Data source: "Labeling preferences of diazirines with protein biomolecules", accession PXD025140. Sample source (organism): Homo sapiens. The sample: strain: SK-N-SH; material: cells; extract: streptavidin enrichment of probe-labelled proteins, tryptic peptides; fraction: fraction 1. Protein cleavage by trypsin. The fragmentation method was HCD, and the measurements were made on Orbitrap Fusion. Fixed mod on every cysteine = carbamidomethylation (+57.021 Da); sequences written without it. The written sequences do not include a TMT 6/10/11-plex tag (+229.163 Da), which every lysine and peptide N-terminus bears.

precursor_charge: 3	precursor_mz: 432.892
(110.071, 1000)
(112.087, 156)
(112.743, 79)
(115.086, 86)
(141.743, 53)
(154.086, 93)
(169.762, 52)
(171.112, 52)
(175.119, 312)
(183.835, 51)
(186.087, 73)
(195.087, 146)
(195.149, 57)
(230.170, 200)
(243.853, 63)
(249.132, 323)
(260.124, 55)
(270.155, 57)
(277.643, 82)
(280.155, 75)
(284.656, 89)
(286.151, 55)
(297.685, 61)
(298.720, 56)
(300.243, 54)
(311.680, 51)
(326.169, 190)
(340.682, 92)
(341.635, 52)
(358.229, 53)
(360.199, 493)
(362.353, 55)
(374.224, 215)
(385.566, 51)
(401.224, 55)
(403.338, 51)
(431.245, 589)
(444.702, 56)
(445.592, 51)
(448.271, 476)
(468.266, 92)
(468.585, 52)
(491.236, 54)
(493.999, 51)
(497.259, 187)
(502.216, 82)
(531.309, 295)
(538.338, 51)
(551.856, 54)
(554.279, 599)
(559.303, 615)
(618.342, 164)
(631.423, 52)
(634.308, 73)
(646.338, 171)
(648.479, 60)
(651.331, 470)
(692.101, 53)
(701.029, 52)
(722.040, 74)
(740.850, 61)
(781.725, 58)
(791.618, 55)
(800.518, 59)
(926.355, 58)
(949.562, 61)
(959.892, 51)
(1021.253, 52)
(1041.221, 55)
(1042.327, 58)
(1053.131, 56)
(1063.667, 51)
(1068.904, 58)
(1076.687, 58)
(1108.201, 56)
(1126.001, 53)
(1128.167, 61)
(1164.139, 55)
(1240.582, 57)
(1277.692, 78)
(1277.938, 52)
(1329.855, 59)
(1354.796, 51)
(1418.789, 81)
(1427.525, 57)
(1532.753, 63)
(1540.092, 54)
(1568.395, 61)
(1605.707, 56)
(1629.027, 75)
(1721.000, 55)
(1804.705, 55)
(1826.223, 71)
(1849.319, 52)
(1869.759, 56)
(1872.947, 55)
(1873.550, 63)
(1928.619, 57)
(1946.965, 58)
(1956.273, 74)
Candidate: GSGQSPGHGQR (confidence 0.99)
PTMs: only the fixed ones | Backbone bonds with an ion: 8 of 10 | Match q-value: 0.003 | Protein match: Hornerin (HRNR, Q86YZ3) | Protein's organism: Homo sapiens | Neutral mass: 1295.654 Da | Specificity: one end was not made by the enzyme
Marked peaks: immonium H = 110.07; immonium R-NH3 = 112.09; y1 = 175.12; int GQ = 186.09; int GH = 195.09; cleaved tag = 230.17; y4++ = 249.13; y5++ = 277.64; y2-NH3 = 286.15; y6++ = 326.17; y3 = 360.20; b2 = 374.22; b3 = 431.25; y4 = 497.26; a4 = 531.31; y5 = 554.28; b4 = 559.30; a5 = 618.34; y6-NH3 = 634.31; b5 = 646.34; y6 = 651.33